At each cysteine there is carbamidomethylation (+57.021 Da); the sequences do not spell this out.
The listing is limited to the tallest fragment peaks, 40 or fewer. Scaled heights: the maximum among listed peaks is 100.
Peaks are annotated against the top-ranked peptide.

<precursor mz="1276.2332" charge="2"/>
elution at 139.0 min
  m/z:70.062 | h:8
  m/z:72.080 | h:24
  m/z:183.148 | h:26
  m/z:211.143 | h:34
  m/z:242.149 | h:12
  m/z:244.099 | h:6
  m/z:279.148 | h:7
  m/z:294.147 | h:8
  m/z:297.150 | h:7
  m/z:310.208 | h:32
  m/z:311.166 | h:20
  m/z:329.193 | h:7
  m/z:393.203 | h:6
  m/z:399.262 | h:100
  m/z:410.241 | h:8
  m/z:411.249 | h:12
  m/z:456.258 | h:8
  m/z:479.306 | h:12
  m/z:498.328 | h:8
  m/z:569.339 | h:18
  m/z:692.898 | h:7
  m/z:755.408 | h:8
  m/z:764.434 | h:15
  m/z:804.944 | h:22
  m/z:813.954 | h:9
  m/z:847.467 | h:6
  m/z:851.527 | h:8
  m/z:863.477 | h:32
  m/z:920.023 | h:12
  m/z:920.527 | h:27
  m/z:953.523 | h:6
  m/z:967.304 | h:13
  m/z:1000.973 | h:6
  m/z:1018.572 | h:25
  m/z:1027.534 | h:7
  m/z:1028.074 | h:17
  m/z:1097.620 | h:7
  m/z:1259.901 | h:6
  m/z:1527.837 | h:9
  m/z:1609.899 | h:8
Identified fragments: 399.262: y4; 498.328: y5; 456.258: b4; 569.339: b5; 1097.620: b11; 1527.837: b15; 72.080: immonium V
Sequence: WGVLLGFGPGLTVETVVLQSVPIVA
Posterior probability: 0.90
Lower-ranked matches: none in contention
PTMs: none; Cleavages seen: 6 of 24; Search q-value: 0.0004; Precursor neutral mass: 2550.452 Da; Order not shown by the fragments: W1-L4, G6-L11, T12-T15, V16-S20, P22-A25

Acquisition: Organism: Morus alba. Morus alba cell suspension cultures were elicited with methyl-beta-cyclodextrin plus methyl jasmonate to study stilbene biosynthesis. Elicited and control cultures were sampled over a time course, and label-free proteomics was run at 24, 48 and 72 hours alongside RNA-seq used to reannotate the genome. Experimental condition: material: suspension culture cells; extract: total protein, phenol extraction, tryptic digest; time: 72 h. The proteins were cleaved with trypsin. Tandem mass spectra were obtained on 6550 iFunnel Q-TOF LC/MS by means of CID fragmentation.